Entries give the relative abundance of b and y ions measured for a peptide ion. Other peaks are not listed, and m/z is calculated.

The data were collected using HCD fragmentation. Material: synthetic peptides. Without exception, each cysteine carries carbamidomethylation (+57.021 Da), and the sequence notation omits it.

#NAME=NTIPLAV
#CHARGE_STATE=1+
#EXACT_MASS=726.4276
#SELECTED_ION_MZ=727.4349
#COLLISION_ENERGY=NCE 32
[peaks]
189.123:8 y2|216.098:22 b2|302.207:8 y3|329.182:12 b3|399.260:100 y4|426.235:4 b4|
512.344:4 y5

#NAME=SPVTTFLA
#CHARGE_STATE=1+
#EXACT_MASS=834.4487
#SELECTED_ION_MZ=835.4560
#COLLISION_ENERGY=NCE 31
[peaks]
185.092:44 b2|203.139:42 y2|284.160:100 b3|385.208:97 b4|486.256:44 b5|633.324:72 b6

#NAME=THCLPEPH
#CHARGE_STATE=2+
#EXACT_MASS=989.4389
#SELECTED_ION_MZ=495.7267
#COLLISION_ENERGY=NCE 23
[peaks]
156.077:16 y1|239.114:82 b2|240.116:7 y4²⁺|253.130:93 y2|399.145:27 b3|445.203:29 y7²⁺|
479.225:37 y4|512.229:33 b4|592.309:16 y5|738.324:59 b6|752.340:100 y6|835.377:8 b7

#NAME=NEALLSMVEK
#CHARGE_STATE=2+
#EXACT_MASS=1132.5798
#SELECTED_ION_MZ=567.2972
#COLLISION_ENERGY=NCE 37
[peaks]
147.113:44 y1|244.093:100 b2|276.155:32 y2|315.130:56 b3|375.224:30 y3|428.214:5 b4|
506.264:26 y4|593.296:61 y5|706.380:58 y6|819.464:32 y7|890.502:39 y8|1019.544:4 y9